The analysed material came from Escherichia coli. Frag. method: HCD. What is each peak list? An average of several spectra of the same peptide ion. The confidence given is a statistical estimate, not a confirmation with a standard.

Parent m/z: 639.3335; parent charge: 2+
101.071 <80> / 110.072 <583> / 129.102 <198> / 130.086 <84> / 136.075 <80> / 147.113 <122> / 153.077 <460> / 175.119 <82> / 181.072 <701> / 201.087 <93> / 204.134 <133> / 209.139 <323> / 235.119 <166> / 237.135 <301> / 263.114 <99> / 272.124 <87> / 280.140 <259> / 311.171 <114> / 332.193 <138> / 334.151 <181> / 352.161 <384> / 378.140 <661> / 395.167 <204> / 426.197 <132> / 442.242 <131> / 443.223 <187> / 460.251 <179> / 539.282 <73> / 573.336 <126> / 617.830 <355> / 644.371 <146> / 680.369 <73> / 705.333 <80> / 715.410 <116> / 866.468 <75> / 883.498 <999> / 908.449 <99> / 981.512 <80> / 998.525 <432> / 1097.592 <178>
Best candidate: [Carbamyl]-HVDPAAAIQQGK (very high, 99%)
Modifications: carbamylation on the N-terminus | Elemental formula: C54H88N18O18 | Calculated monoisotopic mass: 1276.6524 Da | Protein: Fumarate reductase iron-sulfur subunit (frdB, P0AC47) | Organism: Escherichia coli | Residues the ladder does not order: P4-A5
Fragment assignments: 147.11: y1 | 204.13: y2 | 332.19: y3 | 460.25: y4 | 573.34: y5 | 644.37: y6 | 715.41: y7 | 883.50: y9 | 998.53: y10 | 1097.59: y11 | 181.07: b1 | 280.14: b2 | 395.17: b3 | 705.33: b7 | 129.10: y1-H2O | 130.09: y1-NH3 | 442.24: y4-H2O | 443.22: y4-NH3 | 866.47: y9-NH3 | 153.08: a1 | 311.17: internal PAAA | 101.07: immonium Q | 110.07: immonium H